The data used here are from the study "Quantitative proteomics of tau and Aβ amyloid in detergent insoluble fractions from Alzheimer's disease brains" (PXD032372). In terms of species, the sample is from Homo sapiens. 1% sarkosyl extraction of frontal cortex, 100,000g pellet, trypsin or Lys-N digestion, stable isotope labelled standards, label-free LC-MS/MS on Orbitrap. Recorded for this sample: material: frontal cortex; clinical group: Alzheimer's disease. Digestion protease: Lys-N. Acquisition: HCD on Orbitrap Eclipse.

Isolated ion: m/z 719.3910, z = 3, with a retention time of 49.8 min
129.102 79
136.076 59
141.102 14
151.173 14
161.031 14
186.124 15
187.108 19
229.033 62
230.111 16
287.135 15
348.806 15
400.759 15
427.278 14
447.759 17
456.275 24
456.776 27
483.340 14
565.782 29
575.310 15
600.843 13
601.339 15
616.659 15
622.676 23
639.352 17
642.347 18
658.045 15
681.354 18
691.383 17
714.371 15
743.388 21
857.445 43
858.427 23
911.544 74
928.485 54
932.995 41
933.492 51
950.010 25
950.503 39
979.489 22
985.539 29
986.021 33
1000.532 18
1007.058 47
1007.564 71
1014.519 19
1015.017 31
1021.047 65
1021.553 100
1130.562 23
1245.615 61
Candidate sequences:
* K[+57.0215]VRIQTQPGYANTLRDAAP [0.45]
* [+57.0215]-KVRIQTQPGYANTLRDAAP [0.30]
Too few site-determining ions to place the modification firmly.
Assigned peaks for the first candidate:
  1021.55 b18++ isotope
  911.54 b7+
  1021.05 b18++
  1245.62 y12+
  136.08 imm Y
  928.49 y9+
  857.45 y8+
  950.50 b16++ isotope
  986.02 y18++
  985.54 b17++
  565.78 y11-H2O++
  456.78 b7++ isotope
  950.01 b16++
  456.28 b7++
  858.43 y16++
  1130.56 y11-H2O+
  187.11 y2+
  642.35 y6+
  447.76 b7-NH3++
  287.14 ANT internal